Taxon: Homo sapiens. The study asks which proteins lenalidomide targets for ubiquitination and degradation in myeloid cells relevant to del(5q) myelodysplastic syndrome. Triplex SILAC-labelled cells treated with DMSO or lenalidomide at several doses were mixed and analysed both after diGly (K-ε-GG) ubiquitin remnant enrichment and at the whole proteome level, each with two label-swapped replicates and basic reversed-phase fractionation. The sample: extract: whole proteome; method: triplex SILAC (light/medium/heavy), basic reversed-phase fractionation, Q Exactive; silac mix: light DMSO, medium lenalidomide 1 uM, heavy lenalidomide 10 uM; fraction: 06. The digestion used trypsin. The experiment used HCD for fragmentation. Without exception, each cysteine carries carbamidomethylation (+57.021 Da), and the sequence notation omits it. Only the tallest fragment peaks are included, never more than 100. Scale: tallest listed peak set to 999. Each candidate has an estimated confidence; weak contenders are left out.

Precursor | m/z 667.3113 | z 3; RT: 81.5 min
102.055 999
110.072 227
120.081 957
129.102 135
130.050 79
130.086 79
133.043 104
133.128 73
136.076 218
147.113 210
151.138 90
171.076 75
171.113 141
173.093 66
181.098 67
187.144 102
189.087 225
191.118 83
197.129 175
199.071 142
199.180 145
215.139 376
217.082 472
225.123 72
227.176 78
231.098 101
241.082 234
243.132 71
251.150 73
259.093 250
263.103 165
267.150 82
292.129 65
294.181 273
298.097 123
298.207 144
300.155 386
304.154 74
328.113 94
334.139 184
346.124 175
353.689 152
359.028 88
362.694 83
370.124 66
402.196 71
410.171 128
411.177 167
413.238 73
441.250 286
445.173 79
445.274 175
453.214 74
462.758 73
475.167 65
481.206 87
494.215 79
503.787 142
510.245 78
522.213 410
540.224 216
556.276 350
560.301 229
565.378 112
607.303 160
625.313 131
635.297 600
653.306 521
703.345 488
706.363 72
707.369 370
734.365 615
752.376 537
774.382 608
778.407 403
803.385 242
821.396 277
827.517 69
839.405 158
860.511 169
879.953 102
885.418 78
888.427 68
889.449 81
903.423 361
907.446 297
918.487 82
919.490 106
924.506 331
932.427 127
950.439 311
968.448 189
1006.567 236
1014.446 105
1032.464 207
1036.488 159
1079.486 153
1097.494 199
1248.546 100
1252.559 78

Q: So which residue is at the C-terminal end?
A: Lysine [K].

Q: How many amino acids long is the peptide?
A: It has 16 residues.

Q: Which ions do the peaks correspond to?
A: y1 +K (147.113), y2 +F (294.181), y3 +F (441.250), y4 +D (556.276), y5 +F (703.345), y6 +A (774.382), y7 +E (903.423), y8 +E (1032.464), y10 +SE (1248.546), b2 +EL (243.132), b4 +CH (540.224), b5 +L (653.306), b6 +V (752.376), b7 +S (839.405), b8 +E (968.448), b9 +E (1097.494), y1-H2O (129.102), y1-NH3 (130.086), y7-H2O (885.418), b2-H2O (225.123), b4-H2O (522.213), b5-H2O (635.297), b6-H2O (734.365), b7-H2O (821.396), b8-H2O (950.439), b9-H2O (1079.486), a1 (102.055), a2 (215.139), a5 (625.313), int. SE-CO (189.087), int. SE-H2O (199.071), int. SE (217.082), int. EE-CO (231.098), int. EE-H2O (241.082), int. HL (251.150), int. EE (259.093), int. FD (263.103), int. CH (298.097), int. SEE-H2O (328.113), int. AFD (334.139), int. SEE (346.124), int. FDF (410.171), int. LCH (411.177), int. SEEE (475.167), int. AFDF (481.206), int. CHLV (510.245), imm(H) (110.072), imm(F) (120.081), imm(C(cam)) (133.043)

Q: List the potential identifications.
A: ELCHLVSEEEAFDFFK
Certainty: 99%